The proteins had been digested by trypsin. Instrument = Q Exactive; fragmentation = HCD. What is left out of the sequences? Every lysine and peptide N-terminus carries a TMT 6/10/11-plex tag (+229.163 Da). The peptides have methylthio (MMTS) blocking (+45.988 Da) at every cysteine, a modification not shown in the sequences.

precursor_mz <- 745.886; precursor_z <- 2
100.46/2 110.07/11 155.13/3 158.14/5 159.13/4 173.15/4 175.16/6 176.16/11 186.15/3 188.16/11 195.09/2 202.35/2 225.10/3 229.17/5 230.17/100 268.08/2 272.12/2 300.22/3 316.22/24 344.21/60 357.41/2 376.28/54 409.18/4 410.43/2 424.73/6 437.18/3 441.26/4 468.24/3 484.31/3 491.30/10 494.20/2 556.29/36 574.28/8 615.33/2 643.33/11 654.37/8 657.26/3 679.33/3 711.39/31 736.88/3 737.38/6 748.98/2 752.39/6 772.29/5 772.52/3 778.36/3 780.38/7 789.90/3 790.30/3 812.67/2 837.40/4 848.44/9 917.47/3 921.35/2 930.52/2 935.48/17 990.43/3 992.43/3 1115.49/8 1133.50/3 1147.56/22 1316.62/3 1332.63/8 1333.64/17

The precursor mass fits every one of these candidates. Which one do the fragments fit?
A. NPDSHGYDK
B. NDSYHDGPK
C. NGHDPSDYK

NPDSHGYDK, listed as A.

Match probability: 99%
Assigned peaks:
imm. H	110.07
int HG	195.09
int SH	225.10
whole tag	230.17
a1	316.22
b1	344.21
y1	376.28
y5(2+)	424.73
int PDSH	437.18
b2	441.26
y6(2+)	468.24
y2	491.30
int PDSHG	494.20
b3	556.29
y8(2+)	574.28
a4	615.33
b4	643.33
y3	654.37
int PDSHGY	657.26
y4	711.39
parent-18(2+)	736.88
parent-17(2+)	737.38
a5	752.39
b5	780.38
b6	837.40
y5	848.44
y6-18	917.47
y6	935.48
b8	1115.49
y8	1147.56